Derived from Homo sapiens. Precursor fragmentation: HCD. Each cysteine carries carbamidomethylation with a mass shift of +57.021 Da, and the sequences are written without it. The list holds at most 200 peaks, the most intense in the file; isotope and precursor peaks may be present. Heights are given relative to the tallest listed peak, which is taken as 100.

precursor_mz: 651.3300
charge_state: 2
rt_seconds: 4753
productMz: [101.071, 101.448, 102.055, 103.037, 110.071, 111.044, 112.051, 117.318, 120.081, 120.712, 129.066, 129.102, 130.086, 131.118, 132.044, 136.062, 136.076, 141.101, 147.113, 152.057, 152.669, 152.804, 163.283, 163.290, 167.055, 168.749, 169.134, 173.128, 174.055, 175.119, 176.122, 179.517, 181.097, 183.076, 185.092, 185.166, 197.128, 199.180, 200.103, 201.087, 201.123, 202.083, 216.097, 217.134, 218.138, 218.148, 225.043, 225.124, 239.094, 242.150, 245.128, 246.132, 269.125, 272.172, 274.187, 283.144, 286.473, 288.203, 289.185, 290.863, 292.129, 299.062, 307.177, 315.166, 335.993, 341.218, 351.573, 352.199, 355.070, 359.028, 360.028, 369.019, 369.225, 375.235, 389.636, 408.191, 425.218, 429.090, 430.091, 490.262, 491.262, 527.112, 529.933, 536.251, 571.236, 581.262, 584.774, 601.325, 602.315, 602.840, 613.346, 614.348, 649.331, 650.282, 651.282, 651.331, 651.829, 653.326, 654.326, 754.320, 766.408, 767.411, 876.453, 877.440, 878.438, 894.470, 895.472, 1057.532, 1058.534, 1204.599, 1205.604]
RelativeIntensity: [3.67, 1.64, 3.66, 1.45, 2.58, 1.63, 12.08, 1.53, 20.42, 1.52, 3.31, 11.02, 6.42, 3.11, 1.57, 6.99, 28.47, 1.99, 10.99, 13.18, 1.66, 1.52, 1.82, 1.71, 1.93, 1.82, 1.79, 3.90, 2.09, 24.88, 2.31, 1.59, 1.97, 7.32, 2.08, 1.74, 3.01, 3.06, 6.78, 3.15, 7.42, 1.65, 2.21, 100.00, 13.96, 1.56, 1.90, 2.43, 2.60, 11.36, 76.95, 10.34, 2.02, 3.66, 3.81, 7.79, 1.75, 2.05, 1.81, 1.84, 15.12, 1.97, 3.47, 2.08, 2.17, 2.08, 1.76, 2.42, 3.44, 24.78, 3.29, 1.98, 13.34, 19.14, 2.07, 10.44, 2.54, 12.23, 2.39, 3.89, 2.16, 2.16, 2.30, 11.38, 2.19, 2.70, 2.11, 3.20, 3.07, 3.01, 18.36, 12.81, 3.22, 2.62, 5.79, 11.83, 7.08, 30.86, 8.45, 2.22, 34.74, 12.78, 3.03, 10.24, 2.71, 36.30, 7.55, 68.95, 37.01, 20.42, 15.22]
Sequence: PFYQLYDTVR - 0.99
Modifications: none; Elemental formula: C62H88N14O17; Theoretical neutral mass: 1300.6452 Da; Error: +0.2 ppm; Bonds covered: 9 of 9; Source protein: Protein polybromo-1 (PBRM1, Q86U86); Residues: 385-394; Order taken from the database: none
Peak identities: 217.134 is a2 | 245.128 is b2 | 1057.532 is y8 | 1058.534 is y8 isotope | 894.470 is y7 | 766.408 is y6 | 653.326 is y5 | 136.076 is imm(Y) | 175.119 is y1 | 120.081 is imm(F) | 1204.599 is y9 | 375.235 is y3 | 1205.604 is y9 isotope | 292.129 is YQ internal | 218.138 is a2 isotope | 767.411 is y6 isotope | 651.331 is precursor(2+) | 536.251 is b4 | 242.150 is QL internal | 408.191 is b3 | 246.132 is b2 isotope | 877.440 is y7-17 | 654.326 is y5 isotope | 895.472 is y7 isotope | 201.123 is TV internal | 651.829 is precursor(2+) isotope | 173.128 is TV-28 internal | 490.262 is y4 | 274.187 is y2 | 101.071 is imm(Q) | 649.331 is b5 | 876.453 is y7-18 | 878.438 is y7-17 isotope | 176.122 is y1 isotope | 491.262 is y4 isotope